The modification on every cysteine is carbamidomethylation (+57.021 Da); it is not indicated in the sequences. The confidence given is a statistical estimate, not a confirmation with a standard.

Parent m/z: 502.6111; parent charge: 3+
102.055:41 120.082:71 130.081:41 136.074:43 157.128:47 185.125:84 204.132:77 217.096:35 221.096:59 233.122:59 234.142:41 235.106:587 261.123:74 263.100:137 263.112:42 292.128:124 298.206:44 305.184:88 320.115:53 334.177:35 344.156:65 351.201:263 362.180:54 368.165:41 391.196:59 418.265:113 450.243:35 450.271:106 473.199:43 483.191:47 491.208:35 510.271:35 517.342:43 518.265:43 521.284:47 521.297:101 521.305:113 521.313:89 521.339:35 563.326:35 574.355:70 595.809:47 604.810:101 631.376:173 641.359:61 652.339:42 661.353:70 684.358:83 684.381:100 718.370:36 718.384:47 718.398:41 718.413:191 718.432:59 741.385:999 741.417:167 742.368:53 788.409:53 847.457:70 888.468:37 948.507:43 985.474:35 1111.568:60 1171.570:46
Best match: ALLPYTESGGVLASK
ID confidence: secure
Formula: C68H112N16O22
Precursor neutral mass: 1504.811 Da
Annotated peaks: 102.055 imm E; 136.074 imm Y; 185.125 b2; 234.142 y2; 305.184 y3; 351.201 y8-NH3^2+; 418.265 y4; 517.342 y5; 574.355 y6; 595.809 y12-H2O^2+; 604.810 y12^2+; 631.376 y7; 641.359 b6-H2O; 652.339 y13-H2O^2+; 661.353 y13^2+; 718.413 y8; 788.409 b7; 847.457 y9; 948.507 y10; 1111.568 y11

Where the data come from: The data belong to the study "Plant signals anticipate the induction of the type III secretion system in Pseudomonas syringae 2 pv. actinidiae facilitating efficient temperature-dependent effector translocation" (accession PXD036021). In terms of species, the sample is from Pseudomonas syringae. Sample details: material: culture supernatant (secretome); medium: hrp-inducing minimal medium (HIM). Protein cleavage by trypsin. Acquisition instrument: TripleTOF 5600.